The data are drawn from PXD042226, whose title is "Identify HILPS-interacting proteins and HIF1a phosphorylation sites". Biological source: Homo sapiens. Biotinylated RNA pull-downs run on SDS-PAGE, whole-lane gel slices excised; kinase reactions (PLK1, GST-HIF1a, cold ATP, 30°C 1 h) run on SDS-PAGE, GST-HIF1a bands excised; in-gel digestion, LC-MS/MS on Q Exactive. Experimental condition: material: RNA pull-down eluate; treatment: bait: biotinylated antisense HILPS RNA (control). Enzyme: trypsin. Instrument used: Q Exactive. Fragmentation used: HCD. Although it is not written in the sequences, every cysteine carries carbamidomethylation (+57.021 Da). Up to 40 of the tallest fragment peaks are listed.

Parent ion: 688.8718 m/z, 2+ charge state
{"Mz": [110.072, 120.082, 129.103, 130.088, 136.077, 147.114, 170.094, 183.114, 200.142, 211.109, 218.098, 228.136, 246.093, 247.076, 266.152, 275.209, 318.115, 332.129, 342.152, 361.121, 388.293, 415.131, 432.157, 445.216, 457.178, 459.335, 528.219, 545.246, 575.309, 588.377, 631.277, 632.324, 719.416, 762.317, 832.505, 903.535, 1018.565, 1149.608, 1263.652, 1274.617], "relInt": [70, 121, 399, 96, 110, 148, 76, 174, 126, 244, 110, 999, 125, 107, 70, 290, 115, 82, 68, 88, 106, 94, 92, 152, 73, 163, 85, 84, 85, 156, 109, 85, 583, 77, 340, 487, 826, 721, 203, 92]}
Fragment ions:
147.11  y1
275.21  y2
388.29  y3
459.34  y4
588.38  y5
719.42  y6
832.51  y7
903.54  y8
1018.57  y9
1149.61  y10
575.31  y10++
1263.65  y11
632.32  y11++
228.14  b2
545.25  b5
129.10  y1-H2O
130.09  y1-NH3
211.11  b2-NH3
342.15  b3-NH3
457.18  b4-NH3
528.22  b5-NH3
200.14  a2
218.10  int. NM-CO
246.09  int. NM
247.08  int. MD
318.12  int. MDA
332.13  int. MEA
361.12  int. NMD
432.16  int. NMDA
445.22  int. AIME
Matches:
1) LNMDAIMEAIKK | 0.99
Mods: none; Formula: C59H105N15O18S2; Theoretical neutral mass: 1375.7203 Da; Cleavages seen: 11 of 11; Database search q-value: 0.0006; From protein: Propionyl-CoA carboxylase alpha chain, mitochondrial (PCCA, P05165); Organism: Homo sapiens